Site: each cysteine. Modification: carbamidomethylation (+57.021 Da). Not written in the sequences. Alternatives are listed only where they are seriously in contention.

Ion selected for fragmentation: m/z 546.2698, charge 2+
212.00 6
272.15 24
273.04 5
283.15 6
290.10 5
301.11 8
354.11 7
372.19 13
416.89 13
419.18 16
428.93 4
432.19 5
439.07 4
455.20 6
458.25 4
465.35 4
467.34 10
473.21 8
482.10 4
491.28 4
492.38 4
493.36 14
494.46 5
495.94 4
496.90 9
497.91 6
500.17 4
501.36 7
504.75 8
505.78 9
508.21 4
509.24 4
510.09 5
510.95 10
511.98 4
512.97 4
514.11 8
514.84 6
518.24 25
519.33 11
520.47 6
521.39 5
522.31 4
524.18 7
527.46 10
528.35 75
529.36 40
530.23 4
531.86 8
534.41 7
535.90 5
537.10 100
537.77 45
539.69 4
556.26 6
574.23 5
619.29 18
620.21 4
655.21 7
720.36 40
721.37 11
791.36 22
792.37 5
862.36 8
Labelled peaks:
| m/z | ion |
|---|---|
| 290.10 | y2 +DR |
| 419.18 | y3 +E |
| 518.24 | y4 +V |
| 619.29 | y5 +T |
| 720.36 | y6 +T |
| 791.36 | y7 +A |
| 862.36 | y8 +A |
| 467.34 | y9++ +A |
| 510.95 | y10++ +S |
| 301.11 | b4 |
| 372.19 | b5 +A |
| 473.21 | b6 +T |
| 574.23 | b7 +T |
| 272.15 | y2-H2O |
| 212.00 | b3-H2O |
| 283.15 | b4-H2O |
| 354.11 | b5-H2O |
| 455.20 | b6-H2O |
| 556.26 | b7-H2O |
| 537.10 | precursor-H2O++ |
| 519.33 | y4 isotope |
| 620.21 | y5 isotope |
| 721.37 | y6 isotope |
| 792.37 | y7 isotope |
What it could be: {"ASAAATTVEDR": 0.99}
Formula: C43H74N14O19; Theoretical neutral mass: 1090.5255 Da; Precursor mass error: -0.4 ppm; Stretches of unproven order: D10-R11

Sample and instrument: Proteolytic enzyme: trypsin. MS2 fragmentation method: CID. Low-resolution MS/MS; allow 0.5 m/z on fragment masses.